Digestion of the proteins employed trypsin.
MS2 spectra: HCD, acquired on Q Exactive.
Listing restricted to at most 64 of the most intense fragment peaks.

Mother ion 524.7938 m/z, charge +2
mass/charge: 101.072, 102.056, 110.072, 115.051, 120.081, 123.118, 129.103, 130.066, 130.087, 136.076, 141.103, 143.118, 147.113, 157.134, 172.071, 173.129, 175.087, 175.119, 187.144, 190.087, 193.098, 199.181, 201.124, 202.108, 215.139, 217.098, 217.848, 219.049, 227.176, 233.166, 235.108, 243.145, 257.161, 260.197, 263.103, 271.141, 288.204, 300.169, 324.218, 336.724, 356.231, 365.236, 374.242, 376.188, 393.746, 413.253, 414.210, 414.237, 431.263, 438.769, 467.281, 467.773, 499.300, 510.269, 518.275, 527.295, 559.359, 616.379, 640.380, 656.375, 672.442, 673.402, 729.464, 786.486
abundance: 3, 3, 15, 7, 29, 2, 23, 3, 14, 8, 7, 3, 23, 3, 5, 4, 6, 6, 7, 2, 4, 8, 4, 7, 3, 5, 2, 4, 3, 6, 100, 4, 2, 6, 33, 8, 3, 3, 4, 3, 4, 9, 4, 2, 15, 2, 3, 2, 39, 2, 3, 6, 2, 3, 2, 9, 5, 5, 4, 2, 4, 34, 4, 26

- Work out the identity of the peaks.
  147.113 (y1 +K); 260.197 (y2 +I); 374.242 (y3 +N); 431.263 (y4 +G); 673.402 (y5 +K[GG]); 786.486 (y6 +L); 393.746 (y6++); 467.281 (y7++ +F); 263.103 (b2 +DF); 376.188 (b3 +L); 129.103 (y1-H2O); 130.087 (y1-NH3); 356.231 (y3-H2O); 413.253 (y4-H2O); 414.237 (y4-NH3); 656.375 (y5-NH3); 235.108 (a2); 172.071 (internal GN); 300.169 (internal K[GG]G); 414.210 (internal K[GG]GN); 527.295 (internal LK[GG]GN); 120.081 (immonium F)

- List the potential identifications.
  * DFLK[GG]GNIK - almost certain

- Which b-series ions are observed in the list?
  b2 and b3.

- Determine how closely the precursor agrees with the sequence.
  That is an error of +1.7 ppm, since the calculated m/z is 524.7929.